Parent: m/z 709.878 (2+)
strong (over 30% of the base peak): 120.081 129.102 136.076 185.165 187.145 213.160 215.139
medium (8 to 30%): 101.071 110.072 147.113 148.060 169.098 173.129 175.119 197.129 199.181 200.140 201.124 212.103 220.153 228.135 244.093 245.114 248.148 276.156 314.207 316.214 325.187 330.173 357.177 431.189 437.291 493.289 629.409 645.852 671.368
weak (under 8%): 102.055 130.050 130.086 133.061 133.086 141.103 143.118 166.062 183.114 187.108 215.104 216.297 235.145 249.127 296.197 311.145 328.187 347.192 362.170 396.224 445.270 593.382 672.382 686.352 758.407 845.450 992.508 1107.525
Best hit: VIVDFSSPNIAKE
Match probability: 99%
Modified residues: none
Share of listed intensity explained: 35%
Protein: Arginine--tRNA ligase, cytoplasmic (Rars1, Q9D0I9)
Organism: Mus musculus
Observed mass: 1417.741 Da
Termini: one end was not made by the enzyme
Order not shown by the fragments: V1-I2, F5-S6, N9-I10
Explained peaks:
148.060  y1
276.156  y2
347.192  y3
671.368  y6
758.407  y7
992.508  y9
1107.525  y10
213.160  b2
845.450  b8
130.050  y1-18
185.165  a2
325.187  PNI internal
328.187  IVD internal
362.170  VDF internal
396.224  PNIA internal
102.055  E immonium
120.081  F immonium

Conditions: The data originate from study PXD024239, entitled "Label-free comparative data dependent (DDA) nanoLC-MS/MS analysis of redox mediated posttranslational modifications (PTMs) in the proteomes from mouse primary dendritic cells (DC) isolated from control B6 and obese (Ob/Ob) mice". Sample species: Mus musculus. The peptides result from digestion with trypsin. Analysis was carried out on Q Exactive HF.